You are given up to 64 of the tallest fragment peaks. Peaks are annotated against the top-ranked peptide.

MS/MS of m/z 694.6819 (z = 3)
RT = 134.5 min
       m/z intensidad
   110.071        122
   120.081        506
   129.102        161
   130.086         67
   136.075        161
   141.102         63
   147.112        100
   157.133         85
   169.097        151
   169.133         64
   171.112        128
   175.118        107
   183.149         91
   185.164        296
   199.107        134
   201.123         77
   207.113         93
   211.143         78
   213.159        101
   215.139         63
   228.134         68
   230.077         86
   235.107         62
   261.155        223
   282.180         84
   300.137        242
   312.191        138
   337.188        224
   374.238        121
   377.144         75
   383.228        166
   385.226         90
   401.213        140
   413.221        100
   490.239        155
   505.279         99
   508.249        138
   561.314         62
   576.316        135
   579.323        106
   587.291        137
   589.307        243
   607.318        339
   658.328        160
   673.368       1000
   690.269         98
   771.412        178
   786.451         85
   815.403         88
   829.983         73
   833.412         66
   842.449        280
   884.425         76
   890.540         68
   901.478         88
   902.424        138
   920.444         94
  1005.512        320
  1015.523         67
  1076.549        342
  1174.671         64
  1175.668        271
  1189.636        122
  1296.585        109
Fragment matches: no ion series assigned
Sequence: no peptide assigned
Measured neutral mass: 2081.024 Da

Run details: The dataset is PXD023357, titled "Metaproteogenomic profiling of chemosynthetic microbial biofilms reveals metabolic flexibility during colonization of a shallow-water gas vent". Conditions of this sample: organism: microbial mat metagenome (Epsilon- and Gammaproteobacteria); material: filamentous microbial biofilm; setting: shallow-water marine gas vent, about 3 m depth; extract: total protein, Laemmli buffer and urea, in-gel trypsin digest; method: label-free nanoLC-MS/MS, C18, Q Exactive HF, data-dependent acquisition. For digestion, trypsin was used.